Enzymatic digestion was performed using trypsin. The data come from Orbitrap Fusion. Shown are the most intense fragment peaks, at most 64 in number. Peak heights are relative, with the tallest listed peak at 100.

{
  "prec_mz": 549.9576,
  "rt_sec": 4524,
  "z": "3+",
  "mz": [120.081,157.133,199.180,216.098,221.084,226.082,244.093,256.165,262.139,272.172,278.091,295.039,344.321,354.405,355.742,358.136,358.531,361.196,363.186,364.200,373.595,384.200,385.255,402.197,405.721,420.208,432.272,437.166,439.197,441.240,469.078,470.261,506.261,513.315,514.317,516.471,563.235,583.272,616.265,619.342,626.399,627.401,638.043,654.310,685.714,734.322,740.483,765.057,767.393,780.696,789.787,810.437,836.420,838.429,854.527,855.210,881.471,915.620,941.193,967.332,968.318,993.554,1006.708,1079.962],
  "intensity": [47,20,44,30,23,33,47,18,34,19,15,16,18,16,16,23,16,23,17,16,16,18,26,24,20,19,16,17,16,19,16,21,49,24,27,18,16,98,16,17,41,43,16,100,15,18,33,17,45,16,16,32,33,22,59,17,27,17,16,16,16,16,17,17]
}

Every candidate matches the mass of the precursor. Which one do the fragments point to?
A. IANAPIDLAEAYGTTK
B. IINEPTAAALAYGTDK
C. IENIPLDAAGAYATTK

B.

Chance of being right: 99%
Peaks accounted for: 199.180: a2, 256.165: int(AAL), 262.139: y2, 363.186: y3, 384.200: y7++, 402.197: y4-H2O, 420.208: y4, 437.166: int(YGTD), 470.261: b4, 583.272: y5, 654.310: y6, 767.393: y7, 810.437: b8, 838.429: y8, 881.471: b9